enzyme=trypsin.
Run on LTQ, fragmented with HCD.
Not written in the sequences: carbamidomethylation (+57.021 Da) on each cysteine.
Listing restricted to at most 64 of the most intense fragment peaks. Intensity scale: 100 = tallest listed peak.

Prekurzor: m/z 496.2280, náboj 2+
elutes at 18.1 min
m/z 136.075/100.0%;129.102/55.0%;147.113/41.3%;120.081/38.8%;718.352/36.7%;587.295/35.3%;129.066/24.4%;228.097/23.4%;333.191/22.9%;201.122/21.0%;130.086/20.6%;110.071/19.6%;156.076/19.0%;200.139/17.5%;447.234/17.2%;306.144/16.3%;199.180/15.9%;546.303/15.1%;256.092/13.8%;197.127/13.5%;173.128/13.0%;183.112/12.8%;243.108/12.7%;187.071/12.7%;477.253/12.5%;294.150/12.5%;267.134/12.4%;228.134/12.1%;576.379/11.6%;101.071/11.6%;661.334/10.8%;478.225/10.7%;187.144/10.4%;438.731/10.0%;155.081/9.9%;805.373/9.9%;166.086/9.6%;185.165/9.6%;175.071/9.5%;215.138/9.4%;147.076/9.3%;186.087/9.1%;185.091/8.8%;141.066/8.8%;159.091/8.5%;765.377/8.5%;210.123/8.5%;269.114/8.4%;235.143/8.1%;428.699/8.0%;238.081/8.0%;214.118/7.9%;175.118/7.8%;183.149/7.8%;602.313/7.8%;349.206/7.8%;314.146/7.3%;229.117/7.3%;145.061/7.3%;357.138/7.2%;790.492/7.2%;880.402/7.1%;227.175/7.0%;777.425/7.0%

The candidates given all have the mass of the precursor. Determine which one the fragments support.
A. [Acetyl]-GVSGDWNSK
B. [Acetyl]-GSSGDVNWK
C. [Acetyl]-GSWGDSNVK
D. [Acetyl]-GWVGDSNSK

B = [Acetyl]-GSSGDVNWK. Matched b and y ions: 1 for A, 8 for B, 3 for C and 1 for D.

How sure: 0.99
Fragment matches: 129.102 y1-H2O, 130.086 y1-NH3, 147.113 y1, 159.091 imm W, 187.071 b2, 256.092 b3-H2O, 333.191 y2, 447.234 y3, 546.303 y4, 661.334 y5, 718.352 y6, 805.373 y7